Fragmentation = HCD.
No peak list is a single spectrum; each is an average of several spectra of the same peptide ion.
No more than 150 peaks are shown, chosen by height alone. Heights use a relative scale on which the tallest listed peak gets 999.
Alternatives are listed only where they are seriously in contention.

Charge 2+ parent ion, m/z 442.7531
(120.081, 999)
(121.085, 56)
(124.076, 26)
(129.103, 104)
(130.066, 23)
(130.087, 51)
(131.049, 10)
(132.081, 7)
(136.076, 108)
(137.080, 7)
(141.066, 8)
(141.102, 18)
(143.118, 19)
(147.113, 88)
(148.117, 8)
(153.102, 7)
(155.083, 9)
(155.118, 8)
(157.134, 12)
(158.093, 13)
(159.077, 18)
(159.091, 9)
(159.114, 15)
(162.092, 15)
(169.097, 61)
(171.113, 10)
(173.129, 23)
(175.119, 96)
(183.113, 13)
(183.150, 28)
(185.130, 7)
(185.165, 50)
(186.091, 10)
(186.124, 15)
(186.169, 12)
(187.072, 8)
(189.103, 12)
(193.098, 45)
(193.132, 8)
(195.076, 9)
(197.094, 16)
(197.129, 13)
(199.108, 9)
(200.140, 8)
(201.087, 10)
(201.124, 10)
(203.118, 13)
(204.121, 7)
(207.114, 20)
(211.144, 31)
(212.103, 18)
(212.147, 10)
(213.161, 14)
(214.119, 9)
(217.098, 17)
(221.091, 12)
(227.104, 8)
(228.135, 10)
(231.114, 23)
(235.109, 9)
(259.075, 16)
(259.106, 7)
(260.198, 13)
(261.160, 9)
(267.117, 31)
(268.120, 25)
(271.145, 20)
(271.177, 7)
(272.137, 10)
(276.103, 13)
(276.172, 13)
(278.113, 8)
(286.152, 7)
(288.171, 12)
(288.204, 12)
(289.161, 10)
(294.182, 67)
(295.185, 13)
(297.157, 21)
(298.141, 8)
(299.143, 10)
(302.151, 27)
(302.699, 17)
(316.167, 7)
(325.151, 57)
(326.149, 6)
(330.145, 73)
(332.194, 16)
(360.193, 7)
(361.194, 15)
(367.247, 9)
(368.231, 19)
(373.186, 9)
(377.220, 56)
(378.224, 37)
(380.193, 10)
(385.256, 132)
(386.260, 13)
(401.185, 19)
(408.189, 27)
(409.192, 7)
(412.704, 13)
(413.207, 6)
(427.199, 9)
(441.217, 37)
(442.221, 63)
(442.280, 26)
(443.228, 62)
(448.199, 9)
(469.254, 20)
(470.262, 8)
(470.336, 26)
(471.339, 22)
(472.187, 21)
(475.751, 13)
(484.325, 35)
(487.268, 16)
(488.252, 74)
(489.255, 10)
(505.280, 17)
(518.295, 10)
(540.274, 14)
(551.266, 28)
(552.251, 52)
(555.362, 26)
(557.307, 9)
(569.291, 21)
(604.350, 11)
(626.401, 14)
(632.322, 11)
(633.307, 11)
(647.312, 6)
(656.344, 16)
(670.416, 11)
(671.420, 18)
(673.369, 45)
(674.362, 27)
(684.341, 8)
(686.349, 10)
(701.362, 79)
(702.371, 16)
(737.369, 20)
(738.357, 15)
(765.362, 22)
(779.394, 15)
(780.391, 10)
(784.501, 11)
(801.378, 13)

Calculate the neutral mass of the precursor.
In daltons, 883.492, from (m/z − 1.00728) × 2.

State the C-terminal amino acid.
R (arginine).

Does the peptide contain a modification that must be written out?
Yes. Reportable: cyclisation to pyroglutamate on E1.

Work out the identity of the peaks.
175.119 y1 +R; 288.204 y2 +I; 385.256 y3 +P; 484.325 y4 +V; 555.362 y5 +A; 626.401 y6 +A; 259.106 b2 +E[Glu->pyro-Glu]F; 330.145 b3 +A; 401.185 b4 +A; 158.093 y1-NH3; 271.177 y2-NH3; 367.247 y3-H2O; 368.231 y3-NH3; 231.114 a2; 302.151 a3; 373.186 a4; 143.118 internal AV-CO; 171.113 internal AV; 183.150 internal PI-CO; 197.129 internal VP; 211.144 internal PI; 120.081 immonium F; 121.085 immonium F 13C; 212.147 internal PI 13C; 386.260 y3 13C

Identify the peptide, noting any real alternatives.
E[Glu->pyro-Glu]FAAVPIR
Reliability: very high, 99%
Other possibilities: -

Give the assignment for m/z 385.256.
m/z 385.256 is assigned as y3, that is, the last 3 residues (PIR), charge 1+.